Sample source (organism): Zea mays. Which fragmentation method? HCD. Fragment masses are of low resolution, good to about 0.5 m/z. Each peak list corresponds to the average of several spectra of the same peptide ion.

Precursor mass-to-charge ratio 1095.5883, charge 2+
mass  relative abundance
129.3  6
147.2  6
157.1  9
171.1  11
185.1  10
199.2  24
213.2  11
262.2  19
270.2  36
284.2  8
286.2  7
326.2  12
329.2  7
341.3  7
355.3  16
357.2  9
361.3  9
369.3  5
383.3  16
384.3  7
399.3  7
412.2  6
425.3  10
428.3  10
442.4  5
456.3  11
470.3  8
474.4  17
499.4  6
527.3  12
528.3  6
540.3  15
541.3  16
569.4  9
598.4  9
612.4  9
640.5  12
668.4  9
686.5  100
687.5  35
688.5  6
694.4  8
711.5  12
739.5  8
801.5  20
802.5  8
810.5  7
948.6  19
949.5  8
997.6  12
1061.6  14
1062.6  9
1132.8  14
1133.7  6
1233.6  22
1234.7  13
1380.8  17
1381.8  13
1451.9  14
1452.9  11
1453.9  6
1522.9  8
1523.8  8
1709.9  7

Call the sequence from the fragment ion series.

The neutral mass calculated from the precursor m/z 1095.5883 and charge 2+ is 2189.162 Da.

y ladder, read from the C-terminal end, beginning with water plus a proton (19.018):
y1 147.2: +128.2 = K/Q
y2 262.2: +115.0 = D
y3 361.3: +99.1 = V
y4 474.4: +113.1 = L/I
y6 686.5: +212.1 = tentatively D + P, or L/I + V, order unknown
y7 801.5: +115.0 = D
y8 948.6: +147.1 = F
y9 1061.6: +113.0 = L/I
y10 1132.8: +71.2 = A
y11 1233.6: +100.8 = T
y12 1380.8: +147.2 = F
y13 1451.9: +71.1 = A
y14 1522.9: +71.0 = A
From: last y ion; to: whole peptide (MH+); difference: 667.3 = a gap that this step does not resolve

b-ion ladder, read starting at the N-terminus, from a single proton (1.007):
b2 199.2: +198.2 = tentatively P + T, or V + V, order unknown
b3 270.2: +71.0 = A
b4 383.3: +113.1 = L/I
b? 668.4: +285.1 = tentatively E + R, or V + W, order unknown
b? 739.5: +71.1 = A
b? 810.5: +71.0 = A

Sequence with mass gaps: (198.2 Da)AL(285.1 Da)AAFTALFD(212.1 Da)LVD(K/Q). L = Leu or Ile.

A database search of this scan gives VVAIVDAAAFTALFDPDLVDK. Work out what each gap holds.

198.2: VV, 198.137 by calculation
285.1: VDA, 285.132 by calculation
212.1: PD, 212.080 by calculation
Its calculated mass is 2189.162 Da, and the precursor gives 2189.162.

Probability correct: 99%
Assignments: y6 686.5; b3 270.2; y6+i 687.5; b2 199.2; y11 1233.6; y7 801.5; y2 262.2; y8 948.6; y12 1380.8; y4 474.4; a4 355.3; b4 383.3; y10 1132.8; y13 1451.9; y9 1061.6; y12+i 1381.8; y11+i 1234.7; a7 640.5; a8 711.5; a2 171.1; y4-H2O 456.3; y13+i 1452.9; y3 361.3; b7 668.4; a6 569.4; y9+i 1062.6; b8 739.5; y14 1522.9; y14+i 1523.8; y7+i 802.5; y8+i 949.5; b9 810.5; y10+i 1133.7; y1 147.2